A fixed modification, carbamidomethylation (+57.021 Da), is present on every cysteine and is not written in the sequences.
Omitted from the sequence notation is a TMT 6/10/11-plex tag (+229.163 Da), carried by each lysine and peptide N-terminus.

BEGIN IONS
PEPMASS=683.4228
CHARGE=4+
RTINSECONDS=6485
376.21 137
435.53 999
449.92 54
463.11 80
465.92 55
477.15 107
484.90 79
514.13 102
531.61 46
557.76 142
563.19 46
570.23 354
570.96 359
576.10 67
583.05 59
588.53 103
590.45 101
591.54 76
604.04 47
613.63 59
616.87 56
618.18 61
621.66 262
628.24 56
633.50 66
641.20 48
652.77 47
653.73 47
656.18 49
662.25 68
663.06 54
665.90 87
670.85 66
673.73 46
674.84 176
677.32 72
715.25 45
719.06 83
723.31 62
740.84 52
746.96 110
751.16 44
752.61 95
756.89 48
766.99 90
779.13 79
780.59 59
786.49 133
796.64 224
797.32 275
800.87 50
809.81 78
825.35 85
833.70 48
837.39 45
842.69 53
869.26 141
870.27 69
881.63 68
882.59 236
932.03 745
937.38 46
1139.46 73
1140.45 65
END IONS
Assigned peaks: 376.21 y1, 435.53 y6++, 463.11 y2, 570.23 b7++, 576.10 y3, 766.99 b12-H2O++, 796.64 y14++, 825.35 b13++, 869.26 y6, 870.27 y6 13C, 932.03 b15++, 1139.46 b7, 1140.45 b7 13C
Peptide call: LQWQLQIPGGTVVLVPPVLSK - 0.90
Chemical formula: C124[13C]8H218N28[15N]2O31
Bonds covered: 6 of 20
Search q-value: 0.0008
From protein: Immunoglobulin superfamily containing leucine-rich repeat protein 2 (Islr2, Q5RKR3)
Position in protein: 270-290
Protein's organism: Mus musculus

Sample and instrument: The sample is from Mus musculus. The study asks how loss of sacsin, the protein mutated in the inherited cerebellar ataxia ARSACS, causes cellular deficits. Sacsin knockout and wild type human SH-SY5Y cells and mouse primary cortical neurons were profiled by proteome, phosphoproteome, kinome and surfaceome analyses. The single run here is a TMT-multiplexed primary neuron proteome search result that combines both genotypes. Digestion: trypsin. Fragmented by CID. Fragment masses are of low resolution, good to about 0.5 m/z.